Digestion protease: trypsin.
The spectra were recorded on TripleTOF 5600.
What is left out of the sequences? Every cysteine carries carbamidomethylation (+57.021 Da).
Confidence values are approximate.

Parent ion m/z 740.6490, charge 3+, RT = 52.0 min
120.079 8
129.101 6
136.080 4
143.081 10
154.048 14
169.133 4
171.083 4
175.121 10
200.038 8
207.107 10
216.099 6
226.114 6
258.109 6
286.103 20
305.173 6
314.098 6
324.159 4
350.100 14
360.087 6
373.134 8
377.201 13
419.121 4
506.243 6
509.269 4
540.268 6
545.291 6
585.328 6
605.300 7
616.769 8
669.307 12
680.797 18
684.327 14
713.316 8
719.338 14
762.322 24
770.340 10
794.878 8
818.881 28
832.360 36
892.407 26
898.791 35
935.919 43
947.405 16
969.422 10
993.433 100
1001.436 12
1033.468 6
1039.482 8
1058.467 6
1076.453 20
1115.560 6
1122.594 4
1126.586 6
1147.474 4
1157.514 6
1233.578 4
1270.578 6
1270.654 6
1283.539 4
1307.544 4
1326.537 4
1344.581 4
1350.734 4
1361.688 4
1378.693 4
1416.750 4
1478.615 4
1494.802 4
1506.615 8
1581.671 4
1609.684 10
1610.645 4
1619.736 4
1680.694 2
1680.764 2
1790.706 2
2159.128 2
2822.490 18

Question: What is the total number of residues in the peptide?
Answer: Peptide length = 17 residues.

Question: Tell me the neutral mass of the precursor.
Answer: With 1.00728 as the proton mass, (m/z − 1.00728) × 3 = 2218.925 Da.

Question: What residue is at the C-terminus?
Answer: R = arginine.

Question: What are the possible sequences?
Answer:
* SM[Oxidation]DSFLYQREDYYEAMR (prob. 99%)

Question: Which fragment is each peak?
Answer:
* 175.121 = y1
* 377.201 = y3
* 506.243 = y4
* 669.307 = y5
* 832.360 = y6
* 947.405 = y7
* 1076.453 = y8
* 616.769 = y9++
* 680.797 = y10++
* 762.322 = y11++
* 818.881 = y12++
* 892.407 = y13++
* 935.919 = y14++
* 993.433 = y15++
* 350.100 = b3
* 1506.615 = y11-NH3
* 1619.736 = y12-NH3
* 286.103 = b3-CH4SO
* 373.134 = b4-CH4SO
* 419.121 = b4-H2O
* 120.079 = immonium F